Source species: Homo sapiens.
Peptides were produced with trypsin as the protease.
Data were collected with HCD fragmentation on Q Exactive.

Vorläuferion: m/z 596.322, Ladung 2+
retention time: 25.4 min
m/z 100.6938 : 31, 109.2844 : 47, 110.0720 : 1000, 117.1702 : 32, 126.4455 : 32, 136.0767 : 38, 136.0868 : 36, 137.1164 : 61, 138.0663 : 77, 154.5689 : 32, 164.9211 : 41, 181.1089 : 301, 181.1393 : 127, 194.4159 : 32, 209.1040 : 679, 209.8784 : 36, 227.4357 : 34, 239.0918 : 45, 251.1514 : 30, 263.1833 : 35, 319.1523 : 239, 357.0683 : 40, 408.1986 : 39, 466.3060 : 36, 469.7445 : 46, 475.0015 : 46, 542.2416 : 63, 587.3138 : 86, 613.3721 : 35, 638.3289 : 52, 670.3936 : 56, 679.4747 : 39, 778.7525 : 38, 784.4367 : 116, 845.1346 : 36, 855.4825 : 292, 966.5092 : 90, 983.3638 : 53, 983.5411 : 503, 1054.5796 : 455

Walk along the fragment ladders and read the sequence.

The precursor appears at m/z 596.322 with charge 2+; its neutral mass is 1190.629 Da.

The y ions, taken from the C-terminus, build up from water plus a proton (19.018):
y1 181.1393: +162.1215 = R(+6.02)
y? 466.3060: +285.1667 = possibly V + W
y? 613.3721: +147.0661 = F
y? 670.3936: +57.0215 = G
y? 784.4367: +114.0431 = N
y? 855.4825: +71.0458 = A
y? 983.5411: +128.0586 = Q
y? 1054.5796: +71.0385 = A
Subtracting the last y ion from MH+: 137.06 = H

The b ladder begins at 1.007 (a proton) and is read from the N-terminus:
b2 209.1040: +208.0967 = possibly A + H
b4 408.1986: +199.0946 = possibly A + Q

Reading, N- to C-terminus: HAQANGF<gap 285.1667>R[Label:13C(6)] (unresolved stretches are given as masses).

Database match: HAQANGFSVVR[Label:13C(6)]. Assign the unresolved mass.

SVV weighs 285.169, for the gap of 285.1667.
Peptide mass: 1190.625 Da (calculated).

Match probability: 0.99
Marked peaks:
mz,ion
110.0720,immonium H
181.1089,a2
181.1393,y1
209.1040,b2
263.1833,y2-NH3
319.1523,b3-H2O
408.1986,b4
466.3060,y4
587.3138,p-H2O²⁺
613.3721,y5
670.3936,y6
784.4367,y7
855.4825,y8
966.5092,y9-NH3
983.5411,y9
1054.5796,y10